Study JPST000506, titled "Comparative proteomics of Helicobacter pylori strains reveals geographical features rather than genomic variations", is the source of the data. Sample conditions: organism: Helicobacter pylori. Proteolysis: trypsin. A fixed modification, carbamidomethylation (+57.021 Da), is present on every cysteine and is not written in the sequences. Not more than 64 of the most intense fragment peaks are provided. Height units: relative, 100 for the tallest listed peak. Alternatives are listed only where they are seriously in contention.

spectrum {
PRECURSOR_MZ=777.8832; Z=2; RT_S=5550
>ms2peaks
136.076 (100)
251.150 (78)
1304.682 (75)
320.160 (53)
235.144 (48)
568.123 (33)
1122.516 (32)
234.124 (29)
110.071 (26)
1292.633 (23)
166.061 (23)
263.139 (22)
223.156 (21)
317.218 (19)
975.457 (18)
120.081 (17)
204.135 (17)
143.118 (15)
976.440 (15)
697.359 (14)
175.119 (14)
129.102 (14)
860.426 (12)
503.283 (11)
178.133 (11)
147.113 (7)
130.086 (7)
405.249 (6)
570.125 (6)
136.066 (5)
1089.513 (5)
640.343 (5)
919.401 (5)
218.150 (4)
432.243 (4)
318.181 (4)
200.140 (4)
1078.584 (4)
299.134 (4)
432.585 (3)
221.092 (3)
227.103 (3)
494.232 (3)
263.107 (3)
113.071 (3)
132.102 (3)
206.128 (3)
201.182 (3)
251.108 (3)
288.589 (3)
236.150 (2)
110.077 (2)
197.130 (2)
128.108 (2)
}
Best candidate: VYGLFDYGHADLGK
Assignment confidence: 0.99
Modified residues: none; Elemental formula: C73H103N17O21; Bonds covered: 12 of 13; Measured neutral mass: 1553.752 Da
Peak assignments:
147.113 y1
204.135 y2
317.218 y3
432.243 y4
503.283 y5
640.343 y6
697.359 y7
860.426 y8
975.457 y9
1122.516 y10
1292.633 y12
263.139 b2
320.160 b3
129.102 y1-H2O
130.086 y1-NH3
235.144 a2
221.092 internal YG
318.181 internal GLF
110.071 imm H
120.081 imm F
136.076 imm Y